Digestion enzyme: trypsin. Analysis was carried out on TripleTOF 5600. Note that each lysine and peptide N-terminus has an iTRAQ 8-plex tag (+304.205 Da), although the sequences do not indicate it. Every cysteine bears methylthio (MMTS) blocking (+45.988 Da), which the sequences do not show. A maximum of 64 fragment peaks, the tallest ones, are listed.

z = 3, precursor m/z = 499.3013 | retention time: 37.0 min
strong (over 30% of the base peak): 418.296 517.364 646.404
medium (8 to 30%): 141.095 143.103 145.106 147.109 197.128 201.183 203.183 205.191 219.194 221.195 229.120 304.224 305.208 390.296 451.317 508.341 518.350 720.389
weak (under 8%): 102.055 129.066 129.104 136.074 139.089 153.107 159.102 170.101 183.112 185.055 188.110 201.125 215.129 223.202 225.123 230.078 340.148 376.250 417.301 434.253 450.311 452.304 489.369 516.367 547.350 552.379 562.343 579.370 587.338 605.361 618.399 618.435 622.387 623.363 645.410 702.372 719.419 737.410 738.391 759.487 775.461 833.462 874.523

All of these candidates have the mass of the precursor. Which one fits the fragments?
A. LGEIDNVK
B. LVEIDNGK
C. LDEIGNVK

The answer is LVEIDNGK, option B.

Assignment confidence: 99%
Fragment matches:
- 451.32: y1
- 508.34: y2
- 622.39: y3
- 737.41: y4
- 418.30: b1
- 517.36: b2
- 646.40: b3
- 759.49: b4
- 874.52: b5
- 605.36: y3-NH3
- 720.39: y4-NH3
- 833.46: y5-NH3
- 390.30: a1
- 489.37: a2
- 230.08: internal-DN
- 102.06: Imm-E